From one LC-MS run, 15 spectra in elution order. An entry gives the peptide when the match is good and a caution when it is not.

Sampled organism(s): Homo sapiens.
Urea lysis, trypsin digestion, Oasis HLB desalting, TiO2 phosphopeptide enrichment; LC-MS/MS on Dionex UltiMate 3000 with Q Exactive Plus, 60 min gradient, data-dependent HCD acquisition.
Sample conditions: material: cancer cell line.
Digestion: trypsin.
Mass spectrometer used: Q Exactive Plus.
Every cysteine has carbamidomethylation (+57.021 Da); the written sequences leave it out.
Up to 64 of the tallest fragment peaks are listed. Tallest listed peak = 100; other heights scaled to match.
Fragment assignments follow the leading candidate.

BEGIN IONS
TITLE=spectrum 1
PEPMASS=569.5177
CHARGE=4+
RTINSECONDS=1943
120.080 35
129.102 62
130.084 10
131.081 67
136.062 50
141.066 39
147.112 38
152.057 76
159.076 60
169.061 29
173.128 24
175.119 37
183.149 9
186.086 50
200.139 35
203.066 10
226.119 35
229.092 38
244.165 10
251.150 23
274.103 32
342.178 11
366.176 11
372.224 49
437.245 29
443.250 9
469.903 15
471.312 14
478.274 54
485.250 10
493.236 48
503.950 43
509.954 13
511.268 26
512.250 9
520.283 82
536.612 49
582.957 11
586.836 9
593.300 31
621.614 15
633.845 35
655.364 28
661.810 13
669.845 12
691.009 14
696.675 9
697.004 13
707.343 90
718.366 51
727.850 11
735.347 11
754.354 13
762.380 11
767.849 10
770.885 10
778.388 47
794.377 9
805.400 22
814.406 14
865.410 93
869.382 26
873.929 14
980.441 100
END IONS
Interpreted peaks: 147.112 (y1 +K), 372.224 (y3 +PQ), 754.354 (y6 +KSS[Phospho]), 869.382 (y7 +D), 727.850 (y12^2), 621.614 (y16^3), 735.347 (y19^3 +NNI), 186.086 (b2 +AN), 129.102 (y1-H2O), 511.268 (y9-H3PO4^2), 767.849 (y13-NH3^2), 770.885 (y14-H3PO4^2), 814.406 (y15-H3PO4^2), 169.061 (b2-NH3), 120.080 (imm. F)
Best candidate: ANNIHSSPSFTHLDKSS[Phospho]PQK [80%] or ANNIHSSPSFTHLDKS[Phospho]SPQK [15%]
Same sequence; the site is what is uncertain.
Taxon: Homo sapiens
Precursor neutral mass: 2274.042 Da

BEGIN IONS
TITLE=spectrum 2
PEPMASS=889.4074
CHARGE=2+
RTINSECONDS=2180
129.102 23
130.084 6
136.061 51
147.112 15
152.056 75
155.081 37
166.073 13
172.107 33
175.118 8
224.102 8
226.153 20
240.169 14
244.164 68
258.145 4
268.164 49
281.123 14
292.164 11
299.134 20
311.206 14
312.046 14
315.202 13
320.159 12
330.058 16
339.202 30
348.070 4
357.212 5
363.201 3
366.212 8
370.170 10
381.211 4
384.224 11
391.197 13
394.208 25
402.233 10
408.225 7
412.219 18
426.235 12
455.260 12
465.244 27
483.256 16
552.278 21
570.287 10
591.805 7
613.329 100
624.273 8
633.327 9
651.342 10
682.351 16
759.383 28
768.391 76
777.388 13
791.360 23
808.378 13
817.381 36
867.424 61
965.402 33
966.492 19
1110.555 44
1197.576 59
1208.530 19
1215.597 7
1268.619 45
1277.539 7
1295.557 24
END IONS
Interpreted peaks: 147.112 (y1 +K), 244.164 (y2 +P), 315.202 (y3 +A), 402.233 (y4 +S), 613.329 (y6 +PN), 965.402 (y9 +GQS[Phospho]), 1208.530 (y12 +GSV), 1295.557 (y13 +S), 817.381 (y17^2), 299.134 (b4), 412.219 (b5 +L), 483.256 (b6 +A), 570.287 (b7 +S), 129.102 (y1-H2O), 130.084 (y1-NH3), 226.153 (y2-H2O), 384.224 (y4-H2O), 682.351 (y7-H3PO4), 867.424 (y9-H3PO4), 966.492 (y10-H3PO4), 1110.555 (y12-H3PO4), 1197.576 (y13-H3PO4), 1277.539 (y13-H2O), 1268.619 (y14-H3PO4), 768.391 (y17-H3PO4^2), 808.378 (y17-H2O^2), 224.102 (b3-H2O), 281.123 (b4-H2O), 394.208 (b5-H2O), 465.244 (b6-H2O), 552.278 (b7-H2O), 455.260 (a6), 155.081 (int(PG)), 268.164 (int(PGL)), 339.202 (int(PGLA)), 370.170 (int(PNSA)), 426.235 (int(PGLAS))
Best candidate: GSPGLASGSVGQS[Phospho]PNSAPK [99%]
Bonds covered: 11 of 18
Taxon: Homo sapiens
Precursor neutral mass: 1776.800 Da

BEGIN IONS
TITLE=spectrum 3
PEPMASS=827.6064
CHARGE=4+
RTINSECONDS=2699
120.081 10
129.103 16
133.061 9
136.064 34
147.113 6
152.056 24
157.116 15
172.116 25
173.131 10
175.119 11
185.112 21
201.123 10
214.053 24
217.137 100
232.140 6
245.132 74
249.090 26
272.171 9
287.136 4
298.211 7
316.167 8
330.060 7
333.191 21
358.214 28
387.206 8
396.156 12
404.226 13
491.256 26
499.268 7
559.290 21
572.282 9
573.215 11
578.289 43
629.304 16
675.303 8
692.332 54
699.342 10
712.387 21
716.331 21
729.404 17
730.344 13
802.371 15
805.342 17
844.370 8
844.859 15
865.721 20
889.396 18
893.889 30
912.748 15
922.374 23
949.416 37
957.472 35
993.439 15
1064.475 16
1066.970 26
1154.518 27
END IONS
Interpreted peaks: 175.119 (y1 +R), 232.140 (y2 +G), 333.191 (y3 +T), 404.226 (y4 +A), 491.256 (y5 +S), 578.289 (y6 +S), 692.332 (y7 +N), 245.132 (b2 +ML), 358.214 (b3 +L), 675.303 (y7-NH3), 1154.518 (y11-H3PO4), 217.137 (a2), 287.136 (int(AAGS)), 298.211 (int(LLA))
Best candidate: MLLAAGSAASGNNHRDDDTASVT[Phospho]S[Phospho]LNSSATGR [50%] or MLLAAGSAASGNNHRDDDTAS[Phospho]VT[Phospho]SLNSSATGR [5%] or MLLAAGSAASGNNHRDDDTAS[Phospho]VTS[Phospho]LNSSATGR [5%] or anything else [40%]
Same sequence; the site is what is uncertain.
Precursor neutral mass: 3306.396 Da

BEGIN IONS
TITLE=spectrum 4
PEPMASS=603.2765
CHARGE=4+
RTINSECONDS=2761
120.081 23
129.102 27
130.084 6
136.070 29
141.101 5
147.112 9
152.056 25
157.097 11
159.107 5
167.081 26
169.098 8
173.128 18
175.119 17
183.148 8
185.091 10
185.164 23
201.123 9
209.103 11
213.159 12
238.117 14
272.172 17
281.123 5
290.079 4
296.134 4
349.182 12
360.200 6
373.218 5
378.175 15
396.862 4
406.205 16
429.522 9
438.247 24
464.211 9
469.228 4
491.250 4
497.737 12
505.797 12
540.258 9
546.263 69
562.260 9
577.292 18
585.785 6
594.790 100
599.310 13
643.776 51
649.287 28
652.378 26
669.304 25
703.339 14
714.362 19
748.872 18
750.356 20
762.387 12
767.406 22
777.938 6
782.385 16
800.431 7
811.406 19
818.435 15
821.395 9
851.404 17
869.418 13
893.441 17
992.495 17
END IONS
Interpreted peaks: 175.119 (y1 +R), 349.182 (y3 +SS), 464.211 (y4 +D), 577.292 (y5 +L), 811.406 (y7 +PH), 406.205 (y7^2), 643.776 (y12^2), 429.522 (y12^3), 209.103 (b2 +AH), 296.134 (b3 +S), 540.258 (b5 +LM), 669.304 (b6 +E), 782.385 (b7 +L), 869.418 (b8 +S), 469.228 (y9-H3PO4^2), 497.737 (y10-H3PO4^2), 546.263 (y11-H3PO4^2), 594.790 (y12-H3PO4^2), 851.404 (b8-H2O), 141.101 (int(AP-CO)), 157.097 (int(SP-CO)), 167.081 (int(SP-H2O)), 169.098 (int(AP)), 173.128 (int(SL-CO)), 185.091 (int(SP)), 201.123 (int(SL))
Best candidate: AHSLMELSPSAPPGGS[Phospho]PHLDSSR [99%]
Bonds covered: 12 of 22
Taxon: Homo sapiens
Precursor neutral mass: 2409.077 Da

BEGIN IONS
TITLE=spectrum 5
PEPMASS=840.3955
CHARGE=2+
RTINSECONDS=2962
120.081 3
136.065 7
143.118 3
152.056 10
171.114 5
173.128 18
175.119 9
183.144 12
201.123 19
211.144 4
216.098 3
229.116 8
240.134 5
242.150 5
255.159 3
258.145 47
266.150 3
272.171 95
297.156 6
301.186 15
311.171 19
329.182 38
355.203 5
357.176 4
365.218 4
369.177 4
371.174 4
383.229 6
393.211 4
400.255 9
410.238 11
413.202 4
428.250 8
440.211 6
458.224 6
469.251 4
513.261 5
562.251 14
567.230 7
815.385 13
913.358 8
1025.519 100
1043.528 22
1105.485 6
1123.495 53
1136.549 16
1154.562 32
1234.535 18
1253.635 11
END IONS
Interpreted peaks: 175.119 (y1 +R), 272.171 (y2 +P), 567.230 (y4 +NT[Phospho]), 913.358 (y7 +CSV), 1123.495 (y9 +PI), 562.251 (y9^2), 201.123 (b2 +SL), 258.145 (b3 +G), 329.182 (b4 +A), 428.250 (b5 +V), 469.251 (y4-H3PO4), 815.385 (y7-H3PO4), 1025.519 (y9-H3PO4), 1105.485 (y9-H2O), 513.261 (y9-H3PO4^2), 1154.562 (y10-H3PO4), 1234.535 (y10-H2O), 1253.635 (y11-H3PO4), 240.134 (b3-H2O), 311.171 (b4-H2O), 410.238 (b5-H2O), 173.128 (a2), 301.186 (a4), 400.255 (a5), 143.118 (int(LG-CO)), 171.114 (int(LG)), 211.144 (int(PI)), 229.116 (int(VE)), 242.150 (int(LGA)), 357.176 (int(GAVE)), 371.174 (int(PIC))
Best candidate: SLGAVEPICSVNT[Phospho]PR [99%]
Bonds covered: 9 of 14
Taxon: Homo sapiens
Precursor neutral mass: 1678.776 Da

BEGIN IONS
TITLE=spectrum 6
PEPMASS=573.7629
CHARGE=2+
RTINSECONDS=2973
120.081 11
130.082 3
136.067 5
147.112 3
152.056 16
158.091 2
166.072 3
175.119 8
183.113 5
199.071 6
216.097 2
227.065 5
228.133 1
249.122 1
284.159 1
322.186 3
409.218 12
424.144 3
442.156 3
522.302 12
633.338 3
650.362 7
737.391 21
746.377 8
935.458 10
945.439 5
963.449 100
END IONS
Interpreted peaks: 175.119 (y1 +R), 322.186 (y2 +F), 409.218 (y3 +S), 522.302 (y4 +L), 650.362 (y5 +Q), 737.391 (y6 +S), 158.091 (y1-NH3), 633.338 (y5-NH3), 935.458 (y8-H3PO4), 183.113 (b2-H3PO4), 120.081 (imm. F)
Best candidate: LS[Phospho]ESQLSFR [99%]
Bonds covered: 6 of 8
Taxon: Homo sapiens
Precursor neutral mass: 1145.511 Da

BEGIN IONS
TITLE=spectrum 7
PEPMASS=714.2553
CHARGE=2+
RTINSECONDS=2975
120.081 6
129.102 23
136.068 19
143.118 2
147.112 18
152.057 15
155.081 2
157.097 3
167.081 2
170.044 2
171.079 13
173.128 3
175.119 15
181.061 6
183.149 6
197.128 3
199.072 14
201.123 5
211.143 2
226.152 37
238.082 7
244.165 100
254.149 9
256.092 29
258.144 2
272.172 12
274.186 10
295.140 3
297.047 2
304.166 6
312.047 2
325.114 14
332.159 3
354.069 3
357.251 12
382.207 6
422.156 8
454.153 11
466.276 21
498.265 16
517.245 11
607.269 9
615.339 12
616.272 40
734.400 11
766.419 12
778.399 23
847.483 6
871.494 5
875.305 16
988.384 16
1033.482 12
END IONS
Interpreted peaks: 147.112 (y1 +K), 244.165 (y2 +P), 357.251 (y3 +I), 615.339 (y5 +EE), 778.399 (y6 +Y), 297.047 (b2 +S[Phospho]E), 354.069 (b3 +G), 129.102 (y1-H2O), 226.152 (y2-H2O), 1033.482 (y9-H3PO4), 517.245 (y9-H3PO4^2), 199.072 (b2-H3PO4), 256.092 (b3-H3PO4), 422.156 (int(EYE))
Best candidate: S[Phospho]EGS[Phospho]EYEEIPK [65%] or S[Phospho]EGS[Phospho]EYEELPK [30%]
The I/L forms fit the peaks equally well.
Precursor neutral mass: 1426.496 Da

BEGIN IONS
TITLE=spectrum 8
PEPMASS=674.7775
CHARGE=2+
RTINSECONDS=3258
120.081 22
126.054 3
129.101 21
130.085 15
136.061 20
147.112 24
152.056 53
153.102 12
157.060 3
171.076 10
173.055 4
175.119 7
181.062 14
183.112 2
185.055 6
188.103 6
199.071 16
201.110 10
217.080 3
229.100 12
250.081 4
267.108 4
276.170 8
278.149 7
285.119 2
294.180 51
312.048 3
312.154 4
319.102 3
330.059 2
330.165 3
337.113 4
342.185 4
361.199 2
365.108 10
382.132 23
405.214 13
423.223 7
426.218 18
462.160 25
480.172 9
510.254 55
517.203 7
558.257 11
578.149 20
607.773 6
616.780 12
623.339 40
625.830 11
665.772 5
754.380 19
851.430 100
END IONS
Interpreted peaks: 147.112 (y1 +K), 294.180 (y2 +F), 423.223 (y3 +E), 510.254 (y4 +S), 623.339 (y5 +L), 754.380 (y6 +M), 851.430 (y7 +P), 426.218 (y7^2), 129.101 (y1-H2O), 130.085 (y1-NH3), 276.170 (y2-H2O), 405.214 (y3-H2O), 199.071 (b2-NH3), 285.119 (b3-H3PO4), 578.149 (b5-NH3), 188.103 (a2), 665.772 (parent-H2O^2), 217.080 (int(SE)), 229.100 (int(PM)), 312.154 (int(LSE-H2O)), 330.165 (int(LSE)), 342.185 (int(PML)), 558.257 (int(PMLSE)), 120.081 (imm. F)
Best candidate: QSS[Phospho]DPMLSEFK [85%] or QS[Phospho]SDPMLSEFK [10%]
Same sequence; the site is what is uncertain.
Bonds covered: 7 of 10
Taxon: Homo sapiens
Precursor neutral mass: 1347.540 Da

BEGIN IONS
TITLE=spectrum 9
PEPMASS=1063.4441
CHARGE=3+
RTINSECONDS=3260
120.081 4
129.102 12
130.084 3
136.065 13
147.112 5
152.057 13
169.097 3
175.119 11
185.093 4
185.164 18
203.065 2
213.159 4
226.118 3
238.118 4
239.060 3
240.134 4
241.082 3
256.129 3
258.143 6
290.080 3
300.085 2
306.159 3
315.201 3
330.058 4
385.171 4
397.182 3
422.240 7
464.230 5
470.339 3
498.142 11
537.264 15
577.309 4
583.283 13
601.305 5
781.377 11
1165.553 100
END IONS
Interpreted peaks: 147.112 (y1 +K), 422.240 (y3 +FQ), 537.264 (y4 +D), 1165.553 (y10), 583.283 (y10^2), 213.159 (b2 +VL), 129.102 (y1-H2O), 130.084 (y1-NH3), 258.143 (y2-NH3), 185.164 (a2), 185.093 (int(PS)), 203.065 (int(SD)), 238.118 (int(PSA-H2O)), 256.129 (int(PSA)), 385.171 (int(PSAE)), 120.081 (imm. F)
Best candidate: VLS[Phospho]GNCNHQEGTSSDDELPSAEMIDFQK [20%] or VLSGNCNHQEGTSS[Phospho]DDELPSAEMIDFQK [15%] or VLSGNCNHQEGTS[Phospho]SDDELPSAEMIDFQK [15%] or VLSGNCNHQEGT[Phospho]SSDDELPSAEMIDFQK [10%] or anything else [40%]
Same sequence; the site is what is uncertain.
Precursor neutral mass: 3187.310 Da

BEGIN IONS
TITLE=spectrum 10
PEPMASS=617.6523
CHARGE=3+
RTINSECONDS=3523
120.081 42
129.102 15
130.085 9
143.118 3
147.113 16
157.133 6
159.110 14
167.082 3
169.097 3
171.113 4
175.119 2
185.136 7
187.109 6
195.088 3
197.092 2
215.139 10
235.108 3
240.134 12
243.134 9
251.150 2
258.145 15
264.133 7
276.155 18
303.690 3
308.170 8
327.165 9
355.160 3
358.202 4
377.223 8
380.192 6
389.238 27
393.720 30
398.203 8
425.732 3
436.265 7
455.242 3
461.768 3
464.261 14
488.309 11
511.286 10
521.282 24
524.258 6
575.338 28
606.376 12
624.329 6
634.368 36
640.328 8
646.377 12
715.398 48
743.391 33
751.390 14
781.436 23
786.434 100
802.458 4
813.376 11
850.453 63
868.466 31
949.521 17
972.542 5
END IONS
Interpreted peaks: 147.113 (y1 +K), 276.155 (y2 +E), 389.238 (y3 +I), 488.309 (y4 +V), 575.338 (y5 +S), 646.377 (y6 +A), 813.376 (y7 +S[Phospho]), 464.261 (b4), 521.282 (b5 +G), 634.368 (b6 +I), 781.436 (b7 +F), 868.466 (b8 +S), 129.102 (y1-H2O), 130.085 (y1-NH3), 258.145 (y2-H2O), 715.398 (y7-H3PO4), 358.202 (y7-H3PO4^2), 786.434 (y8-H3PO4), 393.720 (y8-H3PO4^2), 972.542 (y10-H3PO4), 197.092 (b2-NH3), 850.453 (b8-H2O), 425.732 (b8-H2O^2), 949.521 (b9-H2O), 436.265 (a4), 606.376 (a6), 143.118 (int(GI-CO)), 169.097 (int(SV-H2O)), 171.113 (int(GI)), 187.109 (int(SV)), 195.088 (int(HG)), 215.139 (int(IE-CO)), 235.108 (int(FS)), 243.134 (int(IE)), 251.150 (int(IH)), 308.170 (int(IHG)), 455.242 (int(HGIF)), 120.081 (imm. F)
Best candidate: VNIHGIFSVAS[Phospho]ASVIEK [99%]
Bonds covered: 12 of 16
Taxon: Homo sapiens
Precursor neutral mass: 1849.935 Da

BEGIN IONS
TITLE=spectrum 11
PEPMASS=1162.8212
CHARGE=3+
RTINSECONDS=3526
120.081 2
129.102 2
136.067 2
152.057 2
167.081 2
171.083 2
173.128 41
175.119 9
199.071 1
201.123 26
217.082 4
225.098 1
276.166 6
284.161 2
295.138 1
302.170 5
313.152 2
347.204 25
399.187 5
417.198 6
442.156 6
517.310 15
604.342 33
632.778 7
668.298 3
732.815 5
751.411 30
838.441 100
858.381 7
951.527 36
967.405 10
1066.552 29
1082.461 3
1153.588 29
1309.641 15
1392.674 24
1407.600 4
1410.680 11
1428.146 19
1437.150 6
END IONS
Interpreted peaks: 175.119 (y1 +R), 276.166 (y2 +T), 347.204 (y3 +A), 517.310 (y5 +GI), 604.342 (y6 +S), 751.411 (y7 +F), 838.441 (y8 +S), 951.527 (y9 +I), 1066.552 (y10 +D), 1153.588 (y11 +S), 1407.600 (y13 +SS[Phospho]), 201.123 (b2 +SL), 302.170 (b3 +T), 417.198 (b4 +D), 858.381 (b8), 1082.461 (b10 +SH), 1309.641 (y13-H3PO4), 1410.680 (y14-H3PO4), 284.161 (b3-H2O), 399.187 (b4-H2O), 173.128 (a2), 199.071 (int(TD-H2O)), 217.082 (int(TD)), 225.098 (int(SH)), 295.138 (int(PSQ-H2O)), 313.152 (int(PSQ)), 120.081 (imm. F)
Best candidate: SLTDPSQESHTEAIS[Phospho]DAETSS[Phospho]SDISFSGIATR [20%] or SLTDPSQESHT[Phospho]EAISDAETSS[Phospho]SDISFSGIATR [20%] or SLTDPSQESHTEAIS[Phospho]DAETS[Phospho]SSDISFSGIATR [15%] or SLTDPSQESHT[Phospho]EAISDAETS[Phospho]SSDISFSGIATR [15%] or anything else [30%]
Same sequence; the site is what is uncertain.
Precursor neutral mass: 3485.442 Da

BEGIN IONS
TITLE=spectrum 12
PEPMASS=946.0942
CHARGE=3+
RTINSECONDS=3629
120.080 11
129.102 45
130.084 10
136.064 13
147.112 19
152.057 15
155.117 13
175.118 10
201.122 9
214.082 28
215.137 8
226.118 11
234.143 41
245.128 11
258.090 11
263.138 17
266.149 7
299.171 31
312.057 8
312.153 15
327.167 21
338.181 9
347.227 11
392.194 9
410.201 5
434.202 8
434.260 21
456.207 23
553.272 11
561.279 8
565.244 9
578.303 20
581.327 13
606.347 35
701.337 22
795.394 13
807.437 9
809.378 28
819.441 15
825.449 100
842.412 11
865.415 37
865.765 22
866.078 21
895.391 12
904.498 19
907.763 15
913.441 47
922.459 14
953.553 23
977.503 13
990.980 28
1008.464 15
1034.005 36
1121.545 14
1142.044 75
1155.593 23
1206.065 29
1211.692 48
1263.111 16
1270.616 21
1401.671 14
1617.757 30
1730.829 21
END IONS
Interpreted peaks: 147.112 (y1 +K), 234.143 (y2 +S), 347.227 (y3 +L), 434.260 (y4 +S), 581.327 (y5 +F), 825.449 (y7 +PF), 953.553 (y8 +K), 1155.593 (y10 +SD), 578.303 (y10^2), 1270.616 (y11 +D), 1401.671 (y12 +M), 701.337 (y12^2), 1617.757 (y14 +SE), 809.378 (y14^2), 1730.829 (y15 +L), 922.459 (y16^2 +L), 990.980 (y17^2 +H), 1142.044 (y20^2 +SQS), 1263.111 (y22^2 +LE), 842.412 (y22^3), 312.057 (b3 +SGS[Phospho]), 129.102 (y1-H2O), 130.084 (y1-NH3), 807.437 (y7-H2O), 214.082 (b3-H3PO4), 327.167 (b4-H3PO4), 456.207 (b5-H3PO4), 895.391 (b9-H3PO4), 1008.464 (b10-H3PO4), 1121.545 (b11-H3PO4), 561.279 (b11-H3PO4^2), 913.441 (parent-H3PO4^3), 201.122 (int(LS)), 245.128 (int(PF)), 338.181 (int(SHL)), 392.194 (int(PFF)), 120.080 (imm. F)
Best candidate: SGS[Phospho]LESQSHLLSEMDSDKPFFSLSK [75%] or S[Phospho]GSLESQSHLLSEMDSDKPFFSLSK [25%]
Same sequence; the site is what is uncertain.
Taxon: Homo sapiens
Precursor neutral mass: 2835.261 Da

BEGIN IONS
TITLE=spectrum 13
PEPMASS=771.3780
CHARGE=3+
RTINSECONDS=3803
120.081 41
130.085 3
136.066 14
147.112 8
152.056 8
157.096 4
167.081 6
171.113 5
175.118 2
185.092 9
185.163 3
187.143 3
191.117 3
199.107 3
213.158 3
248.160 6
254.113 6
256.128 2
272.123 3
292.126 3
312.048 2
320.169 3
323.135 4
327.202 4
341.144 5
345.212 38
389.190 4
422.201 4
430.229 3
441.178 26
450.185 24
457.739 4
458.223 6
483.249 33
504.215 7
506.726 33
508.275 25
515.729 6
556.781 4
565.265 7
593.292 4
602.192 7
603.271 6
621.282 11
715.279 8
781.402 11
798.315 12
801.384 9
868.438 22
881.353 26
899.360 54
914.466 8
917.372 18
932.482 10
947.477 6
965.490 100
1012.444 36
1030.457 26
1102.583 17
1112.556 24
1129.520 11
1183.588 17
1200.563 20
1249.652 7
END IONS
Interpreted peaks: 147.112 (y1 +K), 248.160 (y2 +T), 345.212 (y3 +P), 508.275 (y4 +Y), 781.402 (y7 +SSV), 868.438 (y8 +S), 965.490 (y9 +P), 483.249 (y9^2), 1112.556 (y10 +F), 556.781 (y10^2), 1183.588 (y11 +A), 320.169 (b2 +RY), 602.192 (b4 +S[Phospho]D), 715.279 (b5 +L), 917.372 (b7 +TT), 1030.457 (b8 +L), 515.729 (b8^2), 1129.520 (b9 +V), 565.265 (b9^2), 1200.563 (b10 +A), 130.085 (y1-NH3), 327.202 (y3-H2O), 947.477 (y9-H2O), 389.190 (b3-H3PO4), 504.215 (b4-H3PO4), 798.315 (b6-H2O), 899.360 (b7-H2O), 450.185 (b7-H2O^2), 932.482 (b8-H3PO4), 1012.444 (b8-H2O), 506.726 (b8-H2O^2), 1102.583 (b10-H3PO4), 1249.652 (b11-H3PO4), 157.096 (int(PS-CO)), 167.081 (int(PS-H2O)), 171.113 (int(VA)), 185.092 (int(PS)), 185.163 (int(LV-CO)), 199.107 (int(PT)), 213.158 (int(LV)), 254.113 (int(PSS-H2O)), 272.123 (int(PSS)), 458.223 (int(PSSSV)), 621.282 (int(PSSSVY)), 120.081 (imm. F)
Best candidate: RYS[Phospho]DLTTLVAFPSSSVYPTK [99%]
Bonds covered: 14 of 19
Taxon: Homo sapiens
Precursor neutral mass: 2311.112 Da

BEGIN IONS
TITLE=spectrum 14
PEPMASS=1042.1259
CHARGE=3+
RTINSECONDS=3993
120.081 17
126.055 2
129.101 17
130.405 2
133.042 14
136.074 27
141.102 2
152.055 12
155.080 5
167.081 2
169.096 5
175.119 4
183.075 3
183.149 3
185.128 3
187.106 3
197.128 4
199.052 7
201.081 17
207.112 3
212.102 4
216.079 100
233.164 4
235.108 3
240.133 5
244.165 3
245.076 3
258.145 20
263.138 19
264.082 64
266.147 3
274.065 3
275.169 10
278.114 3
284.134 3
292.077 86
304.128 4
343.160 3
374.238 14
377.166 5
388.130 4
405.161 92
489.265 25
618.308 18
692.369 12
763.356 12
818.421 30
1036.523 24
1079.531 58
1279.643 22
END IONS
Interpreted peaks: 275.169 (y2 +QK), 374.238 (y3 +V), 489.265 (y4 +D), 618.308 (y5 +E), 818.421 (y7 +SI), 1079.531 (y10 +GGF), 1279.643 (y12 +SL), 292.077 (b2 +CM), 405.161 (b3 +L), 129.101 (y1-H2O), 258.145 (y2-NH3), 274.065 (b2-H2O), 133.042 (a1), 264.082 (a2), 377.166 (a3), 169.096 (int(VS-H2O)), 185.128 (int(AL)), 187.106 (int(VS)), 207.112 (int(FS-CO)), 235.108 (int(FS)), 245.076 (int(ED)), 343.160 (int(DVQ)), 120.081 (imm. F)
Best candidate: CMLFSSALVSSHS[Phospho]DNESLGGFSIEDVQK [20%] or CMLFSSALVS[Phospho]SHSDNESLGGFSIEDVQK [20%] or CMLFSSALVSS[Phospho]HSDNESLGGFSIEDVQK [20%] or CMLFSS[Phospho]ALVSSHSDNESLGGFSIEDVQK [15%] or anything else [25%]
Same sequence; the site is what is uncertain.
Precursor neutral mass: 3123.356 Da

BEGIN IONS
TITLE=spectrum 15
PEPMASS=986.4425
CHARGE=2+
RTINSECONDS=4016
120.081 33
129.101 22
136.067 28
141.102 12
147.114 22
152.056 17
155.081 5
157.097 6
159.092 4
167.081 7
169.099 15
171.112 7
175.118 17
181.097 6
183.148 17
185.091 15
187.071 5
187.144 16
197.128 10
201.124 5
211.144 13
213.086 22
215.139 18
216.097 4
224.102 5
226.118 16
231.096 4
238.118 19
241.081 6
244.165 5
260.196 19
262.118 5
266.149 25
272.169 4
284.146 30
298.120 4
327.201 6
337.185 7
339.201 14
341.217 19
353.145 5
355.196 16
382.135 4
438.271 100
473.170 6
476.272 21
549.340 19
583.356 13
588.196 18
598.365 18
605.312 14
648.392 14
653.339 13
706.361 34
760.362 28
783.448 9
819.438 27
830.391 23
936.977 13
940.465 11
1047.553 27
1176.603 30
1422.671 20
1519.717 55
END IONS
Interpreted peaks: 147.114 (y1 +K), 260.196 (y2 +I), 476.272 (y4 +SE), 605.312 (y5 +E), 706.361 (y6 +T), 819.438 (y7 +L), 1047.553 (y9 +DI), 1176.603 (y10 +E), 1422.671 (y12 +DM), 1519.717 (y13 +P), 760.362 (y13^2), 215.139 (b2 +IT), 382.135 (b3 +S[Phospho]), 129.101 (y1-H2O), 830.391 (y15-H3PO4^2), 197.128 (b2-H2O), 355.196 (b4-H3PO4), 187.144 (a2), 473.170 (int(PDME)), 588.196 (int(PDMED))
Best candidate: ITS[Phospho]APDMEDILTESEIK [95%]
Bonds covered: 12 of 16
Taxon: Homo sapiens
Precursor neutral mass: 1970.870 Da